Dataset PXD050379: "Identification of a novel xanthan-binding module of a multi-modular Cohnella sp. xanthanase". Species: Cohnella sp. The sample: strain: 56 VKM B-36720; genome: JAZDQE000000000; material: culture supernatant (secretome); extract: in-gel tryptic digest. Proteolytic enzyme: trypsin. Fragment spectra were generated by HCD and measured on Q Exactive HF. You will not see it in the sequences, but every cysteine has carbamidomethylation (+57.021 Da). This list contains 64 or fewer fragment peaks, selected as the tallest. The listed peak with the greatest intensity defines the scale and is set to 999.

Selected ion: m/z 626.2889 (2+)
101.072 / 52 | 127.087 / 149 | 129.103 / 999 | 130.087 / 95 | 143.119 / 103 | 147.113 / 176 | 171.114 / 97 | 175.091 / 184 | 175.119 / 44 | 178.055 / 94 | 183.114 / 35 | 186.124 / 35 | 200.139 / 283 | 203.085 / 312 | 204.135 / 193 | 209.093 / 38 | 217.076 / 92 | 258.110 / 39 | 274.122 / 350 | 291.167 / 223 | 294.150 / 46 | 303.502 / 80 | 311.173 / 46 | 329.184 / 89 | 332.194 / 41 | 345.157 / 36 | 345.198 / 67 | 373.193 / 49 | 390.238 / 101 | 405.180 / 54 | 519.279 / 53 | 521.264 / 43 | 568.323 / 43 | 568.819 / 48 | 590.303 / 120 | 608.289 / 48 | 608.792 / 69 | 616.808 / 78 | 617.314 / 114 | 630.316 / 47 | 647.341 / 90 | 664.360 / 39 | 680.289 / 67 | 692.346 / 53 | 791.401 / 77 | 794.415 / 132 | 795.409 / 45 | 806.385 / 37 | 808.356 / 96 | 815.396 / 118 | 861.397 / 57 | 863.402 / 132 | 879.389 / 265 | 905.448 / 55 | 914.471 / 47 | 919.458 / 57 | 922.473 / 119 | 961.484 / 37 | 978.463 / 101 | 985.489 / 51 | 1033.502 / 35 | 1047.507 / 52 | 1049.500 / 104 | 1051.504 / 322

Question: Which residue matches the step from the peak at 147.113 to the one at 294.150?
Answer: Spacing 147.037 -> methionine (M) with oxidation, residue mass 147.035.

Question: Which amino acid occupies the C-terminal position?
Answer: Lysine, i.e. K.

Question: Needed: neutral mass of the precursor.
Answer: Evaluating 2 × (m/z − 1.00728) gives 1250.563 Da.

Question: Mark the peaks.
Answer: y(1) +K (147.113); y(2) +M[+15.9949] (294.150); y(5) +EQE (680.289); y(6) +Q (808.356); y(7) +A (879.389); y(8) +V (978.463); y(9) +A (1049.500); b(2) +AM (203.085); b(3) +A (274.122); b(4) +V (373.193); y(1)-H2O (129.103); y(1)-NH3 (130.087); y(3)-H2O (405.180); y(7)-CH4SO (815.396); a(2) (175.091); a(4) (345.198); imm(Q) (101.072)

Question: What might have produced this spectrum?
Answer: AMAVAQEQEM[+15.9949]K [99%]